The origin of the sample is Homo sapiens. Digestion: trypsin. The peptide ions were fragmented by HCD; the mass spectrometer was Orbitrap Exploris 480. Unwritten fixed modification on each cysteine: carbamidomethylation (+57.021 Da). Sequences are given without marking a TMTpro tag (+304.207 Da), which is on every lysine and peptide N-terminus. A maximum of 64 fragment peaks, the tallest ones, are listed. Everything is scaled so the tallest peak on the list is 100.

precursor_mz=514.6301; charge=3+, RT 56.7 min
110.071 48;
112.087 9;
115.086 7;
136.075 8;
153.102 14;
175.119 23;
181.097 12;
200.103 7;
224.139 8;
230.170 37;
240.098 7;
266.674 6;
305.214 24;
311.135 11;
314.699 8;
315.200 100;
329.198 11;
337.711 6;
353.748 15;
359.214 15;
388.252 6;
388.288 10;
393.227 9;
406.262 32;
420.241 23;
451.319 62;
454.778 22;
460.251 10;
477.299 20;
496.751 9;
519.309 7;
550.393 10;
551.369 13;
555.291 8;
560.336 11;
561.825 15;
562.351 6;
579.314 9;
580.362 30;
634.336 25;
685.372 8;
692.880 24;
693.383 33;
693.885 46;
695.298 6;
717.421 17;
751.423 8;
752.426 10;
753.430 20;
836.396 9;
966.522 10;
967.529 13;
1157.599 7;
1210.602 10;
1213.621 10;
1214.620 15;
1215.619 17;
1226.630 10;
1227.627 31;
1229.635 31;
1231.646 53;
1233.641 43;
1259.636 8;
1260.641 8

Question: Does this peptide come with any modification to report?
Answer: Nope.

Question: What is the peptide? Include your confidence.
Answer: DVDSDRVK
P(correct): 99%
Other contenders: none

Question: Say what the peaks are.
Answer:
112.087 → imm(R-NH3)
305.214 → whole tag
353.748 → y3 2+
420.241 → b1
451.319 → y1
454.778 → y5 2+
496.751 → b6 2+
519.309 → b2
550.393 → y2
561.825 → y7 2+
634.336 → b3
836.396 → b5

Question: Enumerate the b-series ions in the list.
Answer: b1, b2, b3, b5 and b6.

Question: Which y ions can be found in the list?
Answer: y1, y2, y3, y5 and y7.